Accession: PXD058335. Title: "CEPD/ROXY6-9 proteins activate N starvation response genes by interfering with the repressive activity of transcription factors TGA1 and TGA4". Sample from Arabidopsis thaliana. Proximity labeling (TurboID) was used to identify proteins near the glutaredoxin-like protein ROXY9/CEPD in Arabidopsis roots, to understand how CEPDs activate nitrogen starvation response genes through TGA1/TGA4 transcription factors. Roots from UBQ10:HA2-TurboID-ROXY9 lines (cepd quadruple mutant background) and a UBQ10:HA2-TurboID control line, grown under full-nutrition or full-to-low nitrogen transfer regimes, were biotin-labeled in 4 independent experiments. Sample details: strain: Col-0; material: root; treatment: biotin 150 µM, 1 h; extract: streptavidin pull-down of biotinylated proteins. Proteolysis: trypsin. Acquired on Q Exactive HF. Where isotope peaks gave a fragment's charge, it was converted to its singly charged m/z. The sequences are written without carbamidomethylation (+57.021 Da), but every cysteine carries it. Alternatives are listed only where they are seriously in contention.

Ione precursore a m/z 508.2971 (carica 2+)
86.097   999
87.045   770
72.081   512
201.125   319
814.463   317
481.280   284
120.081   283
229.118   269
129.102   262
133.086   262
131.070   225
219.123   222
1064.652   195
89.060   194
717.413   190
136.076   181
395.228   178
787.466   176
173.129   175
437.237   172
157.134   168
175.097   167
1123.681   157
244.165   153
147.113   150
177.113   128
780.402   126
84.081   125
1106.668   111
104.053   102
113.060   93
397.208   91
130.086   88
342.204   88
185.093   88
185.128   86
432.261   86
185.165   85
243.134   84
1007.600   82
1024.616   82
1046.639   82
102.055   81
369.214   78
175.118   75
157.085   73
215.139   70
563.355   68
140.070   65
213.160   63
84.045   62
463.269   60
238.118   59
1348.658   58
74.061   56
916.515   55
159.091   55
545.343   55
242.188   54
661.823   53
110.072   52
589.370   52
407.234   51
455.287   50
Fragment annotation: 147.113 is y(1) +K; 432.261 is y(3) +WV; 545.343 is y(4) +I; 787.466 is y(6) +EI; 916.515 is y(7) +E; 229.118 is b(2) +VE; 129.102 is y(1)-H2O; 130.086 is y(1)-NH3; 201.125 is a(2); 72.081 is immonium V; 84.045 is immonium E-H2O; 84.081 is immonium K-NH3; 86.097 is immonium L/I; 102.055 is immonium E; 159.091 is immonium W
Rank 1: VEEIIWVK - 99%
Molecular formula: C49H78N10O13
Cleavages seen: 5 of 7
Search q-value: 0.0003
Stretches of unproven order: E3-I4, W6-V7